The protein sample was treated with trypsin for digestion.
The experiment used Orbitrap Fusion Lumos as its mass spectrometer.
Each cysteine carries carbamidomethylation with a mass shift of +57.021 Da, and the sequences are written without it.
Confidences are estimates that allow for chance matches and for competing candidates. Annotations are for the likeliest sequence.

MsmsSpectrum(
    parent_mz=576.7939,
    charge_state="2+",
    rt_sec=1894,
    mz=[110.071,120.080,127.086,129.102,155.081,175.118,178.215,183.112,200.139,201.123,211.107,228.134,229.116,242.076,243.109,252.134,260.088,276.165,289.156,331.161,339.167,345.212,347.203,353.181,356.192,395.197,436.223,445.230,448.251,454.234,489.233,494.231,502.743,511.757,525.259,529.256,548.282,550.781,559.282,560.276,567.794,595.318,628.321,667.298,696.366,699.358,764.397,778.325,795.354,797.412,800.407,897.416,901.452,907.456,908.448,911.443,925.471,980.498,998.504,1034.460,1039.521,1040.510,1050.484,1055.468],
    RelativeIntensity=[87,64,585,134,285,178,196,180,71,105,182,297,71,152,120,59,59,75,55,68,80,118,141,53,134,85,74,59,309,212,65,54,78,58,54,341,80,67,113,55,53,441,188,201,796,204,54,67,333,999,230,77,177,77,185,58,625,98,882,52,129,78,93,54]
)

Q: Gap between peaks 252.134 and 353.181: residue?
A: Here the gap is 101.047, a match for threonine (T) with its residue mass of 101.048.

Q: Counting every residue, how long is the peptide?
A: The peptide is 11 residues long.

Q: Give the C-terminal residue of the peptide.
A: Arginine, symbol R.

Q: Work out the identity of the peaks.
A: 998.504 = y9+ | 127.086 = a2+ | 529.256 = y4+ | 155.081 = b2+ | 800.407 = y7+ | 699.358 = y6+ | 628.321 = y5+ | 175.118 = y1+ | 901.452 = y8+ | 980.498 = y9-H2O+ | 548.282 = y10++ | 252.134 = b3+ | 567.794 = prec-H2O++ | 353.181 = b4+

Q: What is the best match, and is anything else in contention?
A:
1. GPPTTAVPCPR (prob. 0.99)

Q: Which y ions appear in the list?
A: y1, y4, y5, y6, y7, y8, y9 and y10.

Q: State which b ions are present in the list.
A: b2, b3 and b4.

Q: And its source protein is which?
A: Protein FAM8A1 (FAM8A1, Q9UBU6), residues 30 to 40.